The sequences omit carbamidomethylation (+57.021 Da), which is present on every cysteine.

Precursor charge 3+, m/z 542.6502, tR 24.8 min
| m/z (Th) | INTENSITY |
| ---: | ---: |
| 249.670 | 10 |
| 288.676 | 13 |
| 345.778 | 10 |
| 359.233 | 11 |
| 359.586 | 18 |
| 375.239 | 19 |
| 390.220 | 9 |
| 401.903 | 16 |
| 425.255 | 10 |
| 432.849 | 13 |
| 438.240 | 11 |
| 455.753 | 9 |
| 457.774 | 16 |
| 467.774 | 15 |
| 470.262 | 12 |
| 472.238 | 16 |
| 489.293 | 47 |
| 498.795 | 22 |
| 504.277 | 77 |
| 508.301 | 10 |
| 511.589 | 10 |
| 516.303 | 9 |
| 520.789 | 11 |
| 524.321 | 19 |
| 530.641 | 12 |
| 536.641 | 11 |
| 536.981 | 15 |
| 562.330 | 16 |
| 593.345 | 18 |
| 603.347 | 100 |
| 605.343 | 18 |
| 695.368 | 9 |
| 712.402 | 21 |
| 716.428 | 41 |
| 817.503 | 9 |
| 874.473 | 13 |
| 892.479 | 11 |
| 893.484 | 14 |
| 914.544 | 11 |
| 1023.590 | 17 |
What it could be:
1) KAPQVSTPTLVEISR (probable)
Share of listed intensity explained: 57%; Bonds covered: 8 of 14; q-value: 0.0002
Peak assignments: 375.239: y3; 425.255: b4; 455.753: b9++; 457.774: y8++; 504.277: y4; 508.301: y9++; 524.321: b5; 536.641: p-H2O+++; 536.981: p-NH3+++; 593.345: b6-H2O; 603.347: y5; 695.368: b7-NH3; 712.402: b7; 716.428: y6; 892.479: b9-H2O; 893.484: b9-NH3; 914.544: y8; 1023.590: b10

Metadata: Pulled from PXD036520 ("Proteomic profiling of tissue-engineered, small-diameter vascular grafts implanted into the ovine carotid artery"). The specimen is from Ovis aries. Proteins were proteolysed with trypsin. The spectra were recorded on timsTOF Pro.